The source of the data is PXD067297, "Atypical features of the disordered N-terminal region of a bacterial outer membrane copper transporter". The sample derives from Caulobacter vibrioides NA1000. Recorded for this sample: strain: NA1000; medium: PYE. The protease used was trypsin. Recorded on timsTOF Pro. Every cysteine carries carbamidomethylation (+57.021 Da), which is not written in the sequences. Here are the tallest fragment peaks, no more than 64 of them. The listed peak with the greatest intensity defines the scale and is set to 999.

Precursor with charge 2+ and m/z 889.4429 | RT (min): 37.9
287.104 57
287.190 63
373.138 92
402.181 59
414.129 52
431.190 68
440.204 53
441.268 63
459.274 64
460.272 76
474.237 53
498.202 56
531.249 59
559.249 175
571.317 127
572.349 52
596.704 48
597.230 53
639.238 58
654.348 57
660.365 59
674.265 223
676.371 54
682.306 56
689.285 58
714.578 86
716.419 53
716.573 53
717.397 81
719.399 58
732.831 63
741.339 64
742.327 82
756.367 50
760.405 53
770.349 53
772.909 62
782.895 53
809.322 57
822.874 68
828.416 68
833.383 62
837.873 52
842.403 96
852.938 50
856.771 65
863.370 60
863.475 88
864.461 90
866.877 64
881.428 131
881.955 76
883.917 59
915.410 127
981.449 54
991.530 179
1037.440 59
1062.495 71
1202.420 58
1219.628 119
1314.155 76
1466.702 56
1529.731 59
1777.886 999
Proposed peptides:
  SQSQQN(+0.98)IQFGSLNIGR: 0.98
Mods: deamidation on N6; Elemental formula: C74H120N24O27; Theoretical neutral mass: 1776.8755 Da; Mass error: -2.4 ppm; Explained intensity: 42%; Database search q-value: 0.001; Protein match: TonB dependent receptor (CCNA_03615, A0A0H3CDK2); Residues: 224-239
Peak identities: 459.274 (y4) | 572.349 (y5) | 863.475 (y8) | 991.530 (y9) | 1219.628 (y11) | 431.190 (b4) | 559.249 (b5) | 674.265 (b6) | 915.410 (b8) | 1062.495 (b9) | 772.909 (y14-H2O++) | 1529.731 (b14-NH3) | 531.249 (a5) | 1777.886 (prec)